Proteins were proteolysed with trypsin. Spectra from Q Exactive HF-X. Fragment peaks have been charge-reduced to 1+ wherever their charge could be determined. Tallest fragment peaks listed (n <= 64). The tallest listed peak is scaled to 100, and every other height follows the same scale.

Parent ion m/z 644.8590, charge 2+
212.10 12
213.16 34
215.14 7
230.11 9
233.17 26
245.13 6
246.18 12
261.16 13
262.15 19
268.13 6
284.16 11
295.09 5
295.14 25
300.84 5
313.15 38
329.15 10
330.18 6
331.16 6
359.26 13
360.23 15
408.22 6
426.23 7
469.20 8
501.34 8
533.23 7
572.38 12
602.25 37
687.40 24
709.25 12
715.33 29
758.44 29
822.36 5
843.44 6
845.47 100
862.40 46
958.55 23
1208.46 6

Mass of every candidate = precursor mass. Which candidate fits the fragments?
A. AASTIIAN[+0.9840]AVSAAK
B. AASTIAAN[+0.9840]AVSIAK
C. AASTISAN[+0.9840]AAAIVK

It's C: AASTISAN[+0.9840]AAAIVK. The matched b and y ions number 4 for A, 4 for B and 10 for C.

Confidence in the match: 99%
Peak assignments: y9 845.47, b4-H2O 313.15, internal IV 213.16, y8 758.44, y7 687.40, y10 958.55, y3 359.26, y6 572.38, y2 246.18, b3-H2O 212.10, internal AN[+0.9840]AA 329.15, b3 230.11, y5 501.34, internal TI 215.14, b5-H2O 426.23, b4 331.16